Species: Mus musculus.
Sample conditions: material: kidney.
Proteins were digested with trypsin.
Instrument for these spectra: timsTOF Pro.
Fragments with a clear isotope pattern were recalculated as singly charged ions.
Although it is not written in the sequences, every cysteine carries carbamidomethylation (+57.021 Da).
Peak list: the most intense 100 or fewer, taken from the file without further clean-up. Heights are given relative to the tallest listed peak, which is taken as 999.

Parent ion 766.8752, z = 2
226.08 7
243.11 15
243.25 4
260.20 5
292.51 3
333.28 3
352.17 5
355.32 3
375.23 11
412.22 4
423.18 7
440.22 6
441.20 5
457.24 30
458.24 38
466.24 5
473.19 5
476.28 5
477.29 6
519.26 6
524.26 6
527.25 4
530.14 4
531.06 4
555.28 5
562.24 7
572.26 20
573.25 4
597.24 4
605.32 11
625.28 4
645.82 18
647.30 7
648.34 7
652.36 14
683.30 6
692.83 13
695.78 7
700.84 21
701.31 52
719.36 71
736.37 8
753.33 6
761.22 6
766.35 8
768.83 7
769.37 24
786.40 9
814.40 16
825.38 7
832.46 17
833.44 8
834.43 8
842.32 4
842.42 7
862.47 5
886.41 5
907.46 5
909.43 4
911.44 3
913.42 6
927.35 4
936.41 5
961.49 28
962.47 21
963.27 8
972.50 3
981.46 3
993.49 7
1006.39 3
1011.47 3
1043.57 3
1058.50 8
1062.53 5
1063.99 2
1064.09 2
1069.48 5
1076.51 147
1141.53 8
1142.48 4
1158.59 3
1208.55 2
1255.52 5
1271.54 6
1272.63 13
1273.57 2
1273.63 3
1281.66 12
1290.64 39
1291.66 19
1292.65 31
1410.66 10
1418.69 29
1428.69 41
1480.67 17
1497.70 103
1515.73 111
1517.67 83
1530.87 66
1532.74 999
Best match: NQK[hydroxyisobutyryl]DEINETDLK [fairly high]
Mass error: -0.5 ppm | Share of listed intensity explained: 63% | Bonds covered: 10 of 11 | From protein: Amino acid transporter heavy chain SLC3A2 (Slc3a2, P10852) | Taxon: Mus musculus | Observed mass: 1531.736 Da
What each peak is: 226.08 is b2-NH3 | 243.11 is b2 | 260.20 is y2 | 375.23 is y3 | 440.22 is b3-NH3 | 457.24 is b3 | 476.28 is y4 | 572.26 is b4 | 605.32 is y5 | 645.82 is y10^2 | 683.30 is b5-H2O | 700.84 is y11-H2O^2 | 701.31 is b5 | 719.36 is y6 | 786.40 is a6 | 814.40 is b6 | 961.49 is y8 | 1058.50 is y9-H2O | 1076.51 is y9 | 1255.52 is b10-H2O | 1272.63 is y10-H2O | 1273.57 is b10 | 1273.63 is y10-H2O isotope | 1290.64 is y10 | 1418.69 is y11 | 1532.74 is prec